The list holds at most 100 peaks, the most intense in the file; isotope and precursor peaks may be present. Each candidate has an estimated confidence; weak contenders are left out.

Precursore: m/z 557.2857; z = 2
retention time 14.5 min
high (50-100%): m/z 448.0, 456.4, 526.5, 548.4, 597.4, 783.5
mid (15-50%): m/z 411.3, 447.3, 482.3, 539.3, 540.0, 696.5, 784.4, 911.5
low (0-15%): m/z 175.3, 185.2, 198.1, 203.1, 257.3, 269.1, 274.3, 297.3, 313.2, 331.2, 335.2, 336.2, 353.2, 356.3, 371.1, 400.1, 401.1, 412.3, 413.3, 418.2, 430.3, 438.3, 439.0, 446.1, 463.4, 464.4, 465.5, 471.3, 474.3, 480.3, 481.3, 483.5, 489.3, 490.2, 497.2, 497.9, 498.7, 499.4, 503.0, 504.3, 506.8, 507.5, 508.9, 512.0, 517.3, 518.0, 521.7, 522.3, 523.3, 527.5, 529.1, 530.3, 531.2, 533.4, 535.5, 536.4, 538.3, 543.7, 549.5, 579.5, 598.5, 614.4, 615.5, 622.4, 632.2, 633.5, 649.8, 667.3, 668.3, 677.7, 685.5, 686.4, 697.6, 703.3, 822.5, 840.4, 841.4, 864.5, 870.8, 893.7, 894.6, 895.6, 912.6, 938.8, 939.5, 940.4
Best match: TTQSVDAHVR
ID confidence: 99%
Measured neutral mass: 1112.557 Da; Residues whose order the peaks leave open: none
Fragment assignments: 203.1: b2; 274.3: y2; 313.2: b3-H2O; 411.3: y3; 412.3: y3 isotope; 418.2: b4; 447.3: y8-H2O 2+; 456.4: y8 2+; 482.3: y4; 483.5: y4 isotope; 489.3: a5; 499.4: b5-H2O; 506.8: y9 2+; 517.3: b5; 548.4: precursor-H2O 2+; 597.4: y5; 598.5: y5 isotope; 614.4: b6-H2O; 615.5: b6-H2O isotope; 696.5: y6; 697.6: y6 isotope; 703.3: b7; 783.5: y7; 784.4: y7 isotope; 840.4: b8; 841.4: b8 isotope; 894.6: y8-NH3; 895.6: y8-NH3 isotope; 911.5: y8; 912.6: y8 isotope; 939.5: b9; 940.4: b9 isotope

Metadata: The sample was prepared from Verticillium longisporum. The sample: strain: Vl43; material: culture supernatant (exoproteome); medium: simulated xylem medium; time: 4 days in test medium after 4 days pre-culture. Cleavage enzyme: trypsin. Acquisition details: instrument LTQ Orbitrap Velos, fragmentation CID. Fragment masses are of low resolution, good to about 0.5 m/z.